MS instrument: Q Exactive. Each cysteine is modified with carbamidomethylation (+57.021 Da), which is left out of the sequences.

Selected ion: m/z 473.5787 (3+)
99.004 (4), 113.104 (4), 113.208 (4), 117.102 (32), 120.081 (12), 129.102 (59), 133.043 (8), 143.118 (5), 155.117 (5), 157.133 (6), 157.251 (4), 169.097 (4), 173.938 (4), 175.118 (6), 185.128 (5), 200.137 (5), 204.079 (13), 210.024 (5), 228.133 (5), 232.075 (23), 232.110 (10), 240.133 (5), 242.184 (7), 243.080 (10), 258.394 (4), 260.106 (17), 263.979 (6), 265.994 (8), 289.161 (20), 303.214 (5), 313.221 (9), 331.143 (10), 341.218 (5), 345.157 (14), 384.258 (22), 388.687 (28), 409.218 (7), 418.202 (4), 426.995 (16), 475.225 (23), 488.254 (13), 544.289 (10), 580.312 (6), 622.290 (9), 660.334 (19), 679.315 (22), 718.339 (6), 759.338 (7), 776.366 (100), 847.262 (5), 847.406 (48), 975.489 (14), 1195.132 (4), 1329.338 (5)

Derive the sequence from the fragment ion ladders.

The precursor appears at m/z 473.5787 with charge 3+; its neutral mass is 1417.714 Da.

y ions read from the C-terminal end; the starting point is water plus a proton (19.018):
y1 175.118: +156.100 = R
y2 289.161: +114.043 = N
y3 418.202: +129.041 = E
y4 475.225: +57.023 = G
y5 622.290: +147.065 = F
y6 679.315: +57.025 = G
y7 776.366: +97.051 = P
y8 847.406: +71.040 = A
y9 975.489: +128.083 = K
MH+ exceeds the last y ion by 443.23, corresponding to an unread stretch

b-ion ladder, read starting at the N-terminus, from a single proton (1.007):
b2 260.106: +259.099 = a mass that would fit C(+57.02) + V, or M + Q
b3 331.143: +71.037 = A

b 331.143 plus y 975.489 differs from the neutral mass plus two protons by 113.10 = L/I

The steps fix [259.099]ALKAPGFGENR, where a mass stands for residues that they leave open. Read L as L or I.

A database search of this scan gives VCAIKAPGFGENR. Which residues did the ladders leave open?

- VC[+57.0215]: calculated 259.099, observed 259.099
The peptide's calculated mass is 1417.714 Da.

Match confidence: almost certain, 99%
Fragment ions: 175.118 = y1 | 289.161 = y2 | 418.202 = y3 | 475.225 = y4 | 622.290 = y5 | 679.315 = y6 | 776.366 = y7 | 388.687 = y7²⁺ | 847.406 = y8 | 975.489 = y9 | 488.254 = y9²⁺ | 580.312 = y11²⁺ | 660.334 = y12²⁺ | 260.106 = b2 | 331.143 = b3 | 759.338 = y7-NH3 | 232.110 = a2 | 157.133 = internal-AI-CO | 169.097 = internal-AP | 185.128 = internal-AI | 200.137 = internal-KA | 204.079 = internal-CA-CO | 232.075 = internal-CA | 242.184 = internal-IK | 313.221 = internal-AIK | 345.157 = internal-CAI | 384.258 = internal-AIKA | 120.081 = imm F | 133.043 = imm C(cam)